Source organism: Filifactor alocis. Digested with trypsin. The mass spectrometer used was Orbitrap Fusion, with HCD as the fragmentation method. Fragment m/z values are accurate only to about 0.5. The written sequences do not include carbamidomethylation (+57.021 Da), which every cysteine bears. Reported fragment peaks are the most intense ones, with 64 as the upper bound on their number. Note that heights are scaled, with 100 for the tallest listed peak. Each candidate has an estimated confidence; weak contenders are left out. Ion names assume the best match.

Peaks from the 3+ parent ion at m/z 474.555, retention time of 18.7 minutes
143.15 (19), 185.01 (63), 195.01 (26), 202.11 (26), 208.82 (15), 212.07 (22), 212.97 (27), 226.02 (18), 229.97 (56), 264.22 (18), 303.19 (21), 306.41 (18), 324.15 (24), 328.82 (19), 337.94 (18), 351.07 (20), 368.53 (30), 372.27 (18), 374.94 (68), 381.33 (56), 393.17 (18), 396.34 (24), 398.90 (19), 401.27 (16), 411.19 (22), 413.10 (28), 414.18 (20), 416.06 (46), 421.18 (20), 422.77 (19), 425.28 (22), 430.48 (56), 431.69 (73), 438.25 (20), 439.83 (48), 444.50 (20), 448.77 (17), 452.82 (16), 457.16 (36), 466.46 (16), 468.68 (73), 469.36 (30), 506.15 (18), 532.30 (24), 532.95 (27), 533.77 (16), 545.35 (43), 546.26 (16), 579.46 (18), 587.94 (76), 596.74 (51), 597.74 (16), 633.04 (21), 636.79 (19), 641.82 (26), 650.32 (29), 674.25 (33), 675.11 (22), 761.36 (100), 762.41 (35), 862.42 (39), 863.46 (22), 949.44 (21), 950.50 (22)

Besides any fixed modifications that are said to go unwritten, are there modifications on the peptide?
No, none to report.

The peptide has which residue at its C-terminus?
K, lysine.

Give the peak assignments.
202.11 a2
208.82 y3^2
212.07 b2-H2O
212.97 b2-NH3
229.97 b2
303.19 y2
374.94 b7^2
381.33 y6^2
416.06 y3
431.69 y7^2
468.68 prec-H2O^3
532.30 y9^2
545.35 y4
546.26 y4 13C
596.74 y10^2
674.25 y5
761.36 y6
762.41 y6 13C
862.42 y7
863.46 y7 13C
949.44 y8

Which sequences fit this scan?
DNENSTSEEIRK
Match confidence: 99%

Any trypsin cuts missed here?
The number of missed sites is 1: after R11.